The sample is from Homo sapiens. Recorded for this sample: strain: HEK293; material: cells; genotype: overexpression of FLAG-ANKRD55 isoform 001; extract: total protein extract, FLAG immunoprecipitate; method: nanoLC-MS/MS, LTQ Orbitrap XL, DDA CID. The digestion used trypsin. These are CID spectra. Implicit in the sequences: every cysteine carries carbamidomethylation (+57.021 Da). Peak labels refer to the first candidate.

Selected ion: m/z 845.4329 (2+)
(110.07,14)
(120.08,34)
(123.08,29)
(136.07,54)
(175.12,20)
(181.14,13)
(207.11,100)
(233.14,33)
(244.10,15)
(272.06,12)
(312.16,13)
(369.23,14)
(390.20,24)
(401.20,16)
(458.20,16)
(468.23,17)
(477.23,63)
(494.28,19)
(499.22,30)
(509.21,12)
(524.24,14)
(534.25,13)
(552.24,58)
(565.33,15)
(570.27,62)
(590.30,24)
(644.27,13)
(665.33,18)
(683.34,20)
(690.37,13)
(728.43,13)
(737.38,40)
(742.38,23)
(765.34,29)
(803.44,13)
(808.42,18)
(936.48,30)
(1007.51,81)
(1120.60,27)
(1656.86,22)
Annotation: y3 390.20 | y4 477.23 | y6 737.38 | y7 808.42 | y8 936.48 | y9 1007.51 | y10 1120.60 | b4 499.22 | b5 570.27 | b6 683.34 | b5-H2O 552.24 | b6-H2O 665.33 | a2 207.11 | internal NE 244.10 | imm F 120.08
First choice: SFYTAIAQAFLSNEK
Reliability: 0.99
Alternative assignments: n/a
Modifications: none | Chemical formula: C78H116N18O24 | Calculated mass: 1688.8410 Da | Share of listed intensity explained: 57% | Backbone bonds with an ion: 8 of 14 | From protein: E3 ubiquitin-protein ligase UBR5 (UBR5, O95071) | Species: Homo sapiens | Measured neutral mass: 1688.851 Da | Residues the ladder does not order: S1-T4, F10-L11, N13-K15